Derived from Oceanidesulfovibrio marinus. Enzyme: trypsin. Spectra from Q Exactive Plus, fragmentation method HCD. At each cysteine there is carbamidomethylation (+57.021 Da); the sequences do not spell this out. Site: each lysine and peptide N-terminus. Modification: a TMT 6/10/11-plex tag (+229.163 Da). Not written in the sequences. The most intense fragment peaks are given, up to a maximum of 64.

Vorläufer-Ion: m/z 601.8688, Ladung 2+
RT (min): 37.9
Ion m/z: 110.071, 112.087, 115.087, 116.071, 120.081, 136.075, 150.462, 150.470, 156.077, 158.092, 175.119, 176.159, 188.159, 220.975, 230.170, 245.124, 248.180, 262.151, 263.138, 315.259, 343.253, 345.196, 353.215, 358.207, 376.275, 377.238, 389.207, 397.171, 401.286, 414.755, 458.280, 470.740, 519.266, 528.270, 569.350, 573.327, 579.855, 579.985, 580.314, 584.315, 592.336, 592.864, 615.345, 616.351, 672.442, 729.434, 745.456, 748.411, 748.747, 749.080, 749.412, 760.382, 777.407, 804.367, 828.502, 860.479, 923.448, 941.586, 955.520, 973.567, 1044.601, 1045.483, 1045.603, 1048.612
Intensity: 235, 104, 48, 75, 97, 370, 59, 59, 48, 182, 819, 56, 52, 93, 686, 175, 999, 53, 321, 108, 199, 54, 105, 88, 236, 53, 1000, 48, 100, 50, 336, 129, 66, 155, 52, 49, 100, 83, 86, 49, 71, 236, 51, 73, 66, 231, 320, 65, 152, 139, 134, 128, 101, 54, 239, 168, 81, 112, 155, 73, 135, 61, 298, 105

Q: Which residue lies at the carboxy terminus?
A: R, arginine.

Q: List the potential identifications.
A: LDGTLVLSR 0.99

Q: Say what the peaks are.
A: y1 at 175.119, y2 at 262.151, y7 at 745.456, y8 at 860.479, b1 at 343.253, b2 at 458.280, b4 at 616.351, b5 at 729.434, b6 at 828.502, b7 at 941.586, y1-NH3 at 158.092, y2-NH3 at 245.124, y3-NH3 at 358.207, a1 at 315.259, precursor-H2O^2+ at 592.864, Imm-R-NH3 at 112.087, cleaved tag at 230.170

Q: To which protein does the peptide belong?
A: ATP synthase subunit beta (atpD, A0A6P1ZNR4), residues 323 to 331.

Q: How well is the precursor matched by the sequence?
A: The calculated m/z comes out at 601.8689, for an error of -0.2 ppm.

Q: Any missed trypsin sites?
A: No, none.

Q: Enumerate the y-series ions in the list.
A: y1, y2, y7 and y8.